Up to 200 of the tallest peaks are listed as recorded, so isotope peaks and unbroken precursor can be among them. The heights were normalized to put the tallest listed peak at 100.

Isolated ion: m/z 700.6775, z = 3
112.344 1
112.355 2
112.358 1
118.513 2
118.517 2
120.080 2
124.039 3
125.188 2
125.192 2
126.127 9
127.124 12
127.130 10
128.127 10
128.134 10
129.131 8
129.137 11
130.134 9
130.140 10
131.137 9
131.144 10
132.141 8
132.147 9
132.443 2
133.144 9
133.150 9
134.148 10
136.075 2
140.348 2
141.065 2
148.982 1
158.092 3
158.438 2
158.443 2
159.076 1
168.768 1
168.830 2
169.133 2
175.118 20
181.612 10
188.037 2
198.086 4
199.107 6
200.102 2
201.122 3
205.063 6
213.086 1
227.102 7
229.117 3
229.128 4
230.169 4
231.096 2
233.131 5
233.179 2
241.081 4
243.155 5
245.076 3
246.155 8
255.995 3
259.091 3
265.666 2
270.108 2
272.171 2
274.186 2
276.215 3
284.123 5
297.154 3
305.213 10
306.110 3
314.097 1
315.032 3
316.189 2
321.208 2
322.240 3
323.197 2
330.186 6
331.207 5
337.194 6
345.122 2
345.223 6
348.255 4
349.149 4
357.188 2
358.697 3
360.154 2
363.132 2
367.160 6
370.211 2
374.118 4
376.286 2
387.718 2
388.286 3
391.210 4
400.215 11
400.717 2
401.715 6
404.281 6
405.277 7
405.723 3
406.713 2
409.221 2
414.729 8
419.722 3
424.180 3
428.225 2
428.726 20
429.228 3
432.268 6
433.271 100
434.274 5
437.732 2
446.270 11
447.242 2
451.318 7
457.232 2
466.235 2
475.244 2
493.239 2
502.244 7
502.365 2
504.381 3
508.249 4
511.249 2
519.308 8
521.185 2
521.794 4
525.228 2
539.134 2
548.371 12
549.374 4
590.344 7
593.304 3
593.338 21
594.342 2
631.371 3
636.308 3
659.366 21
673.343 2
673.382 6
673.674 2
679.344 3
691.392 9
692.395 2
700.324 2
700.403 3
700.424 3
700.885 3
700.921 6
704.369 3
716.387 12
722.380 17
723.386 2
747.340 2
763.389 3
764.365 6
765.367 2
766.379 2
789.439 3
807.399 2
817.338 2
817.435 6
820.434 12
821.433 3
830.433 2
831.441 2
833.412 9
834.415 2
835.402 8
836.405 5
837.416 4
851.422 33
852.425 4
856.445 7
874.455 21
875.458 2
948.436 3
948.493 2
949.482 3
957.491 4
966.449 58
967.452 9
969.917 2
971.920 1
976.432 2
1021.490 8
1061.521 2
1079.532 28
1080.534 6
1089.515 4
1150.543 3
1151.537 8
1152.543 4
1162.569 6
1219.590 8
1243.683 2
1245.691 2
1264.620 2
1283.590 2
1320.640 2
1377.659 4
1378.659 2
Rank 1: (+304.21)-QPEGTGM(+15.99)IDEEFTVAR (0.99)
Modified residues: a TMTpro tag on the N-terminus and oxidation on M7
Calculated mass: 2099.0166 Da
Error: -2.8 ppm
Intensity explained: 62%
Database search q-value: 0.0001
Neutral mass: 2099.011 Da
Order not fixed by the main ion series: P2-E3
Peak annotations:
| m/z | ion |
|---|---|
| 175.118 | y1 |
| 246.155 | y2 |
| 345.223 | y3 |
| 446.270 | y4 |
| 593.338 | y5 |
| 722.380 | y6 |
| 851.422 | y7 |
| 966.449 | y8 |
| 1079.532 | y9 |
| 1283.590 | y11 |
| 433.271 | b1 |
| 659.366 | b3 |
| 716.387 | b4 |
| 817.435 | b5 |
| 874.455 | b6 |
| 1021.490 | b7 |
| 158.092 | y1-17 |
| 229.128 | y2-17 |
| 704.369 | y6-18 |
| 833.412 | y7-18 |
| 948.436 | y8-18 |
| 1061.521 | y9-18 |
| 1162.569 | y10-64 |
| 1219.590 | y11-64 |
| 1320.640 | y12-64 |
| 1377.659 | y13-64 |
| 856.445 | b6-18 |
| 957.491 | b7-64 |
| 405.277 | a1 |
| 631.371 | a3 |
| 789.439 | a5 |
| 679.344 | parent-64(3+) |
| 141.065 | int. GT-18 |
| 159.076 | int. GT |
| 199.107 | int. PE-28 |
| 201.122 | int. TV |
| 205.063 | int. GM(+15.99) |
| 227.102 | int. PE |
| 229.117 | int. ID |
| 231.096 | int. EE-28 |
| 241.081 | int. EE-18 |
| 245.076 | int. DE |
| 259.091 | int. EE |
| 284.123 | int. PEG |
| 306.110 | int. TGM(+15.99) |
| 363.132 | int. GTGM(+15.99) |
| 374.118 | int. DEE |
| 521.185 | int. DEEF |
| 120.080 | imm. F |
| 305.213 | intact tag |
| 126.127 | tag reporter |
| 127.124 | tag reporter |
| 127.130 | tag reporter |
| 128.127 | tag reporter |
| 128.134 | tag reporter |
| 129.131 | tag reporter |
| 129.137 | tag reporter |
| 130.134 | tag reporter |
| 130.140 | tag reporter |
| 131.137 | tag reporter |
| 131.144 | tag reporter |
| 132.141 | tag reporter |
| 132.147 | tag reporter |
| 133.144 | tag reporter |
| 133.150 | tag reporter |
| 134.148 | tag reporter |
| 434.274 | b1 isotope |
| 594.342 | y5 isotope |
| 723.386 | y6 isotope |
| 834.415 | y7-18 isotope |
| 852.425 | y7 isotope |
| 875.458 | b6 isotope |
| 967.452 | y8 isotope |
| 1080.534 | y9 isotope |
| 1378.659 | y13-64 isotope |

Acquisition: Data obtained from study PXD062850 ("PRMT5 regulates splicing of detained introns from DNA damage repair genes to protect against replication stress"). Sample source (organism): Homo sapiens. Proteolysis: trypsin. Fragment spectra were generated by HCD and measured on Orbitrap Eclipse.